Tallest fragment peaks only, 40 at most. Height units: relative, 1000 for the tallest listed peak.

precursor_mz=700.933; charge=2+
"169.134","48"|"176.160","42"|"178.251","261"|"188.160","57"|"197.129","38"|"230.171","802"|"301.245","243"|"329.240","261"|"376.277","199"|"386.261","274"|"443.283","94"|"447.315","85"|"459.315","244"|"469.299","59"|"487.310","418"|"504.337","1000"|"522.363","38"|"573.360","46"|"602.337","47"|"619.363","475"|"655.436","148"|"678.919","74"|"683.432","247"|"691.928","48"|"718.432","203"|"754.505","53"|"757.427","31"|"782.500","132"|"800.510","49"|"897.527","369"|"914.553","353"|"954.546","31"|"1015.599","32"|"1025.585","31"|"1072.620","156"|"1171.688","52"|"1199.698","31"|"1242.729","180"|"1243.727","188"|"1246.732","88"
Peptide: [+229.1629]-VGTPVVDGAK[+229.1629]
ID confidence: 99%
PTMs: a TMT 6/10/11-plex tag on the N-terminus and a TMT 6/10/11-plex tag on K10
Formula: C57[13C]8H111N13[15N]2O18
Share of listed intensity explained: 83%
Cleavages seen: 8 of 9
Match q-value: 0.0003
Source protein: Large ribosomal subunit protein bL21 (rplU, B8FUS3)
Protein positions: 49-58
Protein's organism: Desulfitobacterium hafniense
Residues whose order the peaks leave open: P4-V5
Explained peaks:
m/z 169.13: internal PV-CO
m/z 197.13: internal PV
m/z 230.17: intact tag
m/z 301.25: a1
m/z 329.24: b1
m/z 376.28: y1
m/z 386.26: b2
m/z 447.32: y2
m/z 459.32: a3
m/z 469.30: b3-H2O
m/z 487.31: b3
m/z 504.34: y3
m/z 602.34: y4-NH3
m/z 619.36: y4
m/z 655.44: a5
m/z 683.43: b5
m/z 691.93: precursor-H2O²⁺
m/z 718.43: y5
m/z 754.51: a6
m/z 782.50: b6
m/z 897.53: b7
m/z 914.55: y7
m/z 954.55: b8
m/z 1015.60: y8
m/z 1025.59: b9
m/z 1072.62: y9

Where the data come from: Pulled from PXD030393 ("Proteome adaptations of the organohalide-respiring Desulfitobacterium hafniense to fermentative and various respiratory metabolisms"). In terms of species, the sample is from Desulfitobacterium hafniense DCB-2. The sample: strain: DCB-2; material: cells; extract: OFF-Gel peptide fraction; fraction: 03. Enzyme: trypsin. Fragmentation was carried out by HCD, with Orbitrap Fusion Lumos as the instrument.